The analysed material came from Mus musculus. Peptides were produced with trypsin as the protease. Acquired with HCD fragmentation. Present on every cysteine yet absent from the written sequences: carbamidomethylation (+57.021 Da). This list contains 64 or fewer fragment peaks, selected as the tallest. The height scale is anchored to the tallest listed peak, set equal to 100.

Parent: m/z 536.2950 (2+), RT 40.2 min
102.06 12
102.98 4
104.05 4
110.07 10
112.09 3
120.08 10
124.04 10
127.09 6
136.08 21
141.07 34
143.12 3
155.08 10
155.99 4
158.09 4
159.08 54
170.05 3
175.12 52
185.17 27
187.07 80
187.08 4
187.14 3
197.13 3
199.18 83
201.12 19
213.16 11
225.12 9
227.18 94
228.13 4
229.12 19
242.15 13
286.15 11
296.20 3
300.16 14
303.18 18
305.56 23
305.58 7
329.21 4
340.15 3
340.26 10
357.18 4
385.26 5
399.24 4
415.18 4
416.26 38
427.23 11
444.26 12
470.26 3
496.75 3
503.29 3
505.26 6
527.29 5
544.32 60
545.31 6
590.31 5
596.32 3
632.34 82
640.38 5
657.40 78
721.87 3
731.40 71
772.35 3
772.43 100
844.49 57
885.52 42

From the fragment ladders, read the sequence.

The precursor ion (m/z 536.2950, charge 2+) has a neutral mass of 1070.575 Da.

y series, C-terminal end first, starting from the mass of water plus a proton (19.018):
y1 175.12: +156.10 = R
y2 303.18: +128.06 = Q
y3 416.26: +113.08 = L/I
y4 544.32: +128.06 = Q
y5 657.40: +113.08 = L/I
y6 772.43: +115.03 = D
y7 885.52: +113.09 = L/I
Difference between MH+ and the last y ion: 186.06 = a mass that would fit W, or A + D, or E + G

b fragments, read from the N-terminus, starting with one proton (1.007):
b 187.07: +186.06 = a mass that would fit W, or A + D, or E + G
b 300.16: +113.09 = L/I
b 415.18: +115.02 = D

Reading, N- to C-terminus: {186.06}LDLQLQR (unresolved stretches are given as masses). L = Leu or Ile.

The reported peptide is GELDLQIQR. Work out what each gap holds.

Gap 186.06 -> GE (186.064)
Total: 1070.572 Da calculated, 1070.575 Da from the precursor.

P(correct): 99%
Assigned peaks: imm. E at 102.06; imm. R-NH3 at 112.09; y1-NH3 at 158.09; a2 at 159.08; y1 at 175.12; b2 at 187.07; internal-LD-CO at 201.12; internal-LD at 229.12; internal-LQ at 242.15; y2-NH3 at 286.15; b3 at 300.16; y2 at 303.18; y5++ at 329.21; internal-DLQ at 357.18; y3-NH3 at 399.24; b4 at 415.18; y3 at 416.26; internal-LDLQ at 470.26; precursor-H2O++ at 527.29; y4 at 544.32; y5-NH3 at 640.38; y5 at 657.40; y6 at 772.43; y7 at 885.52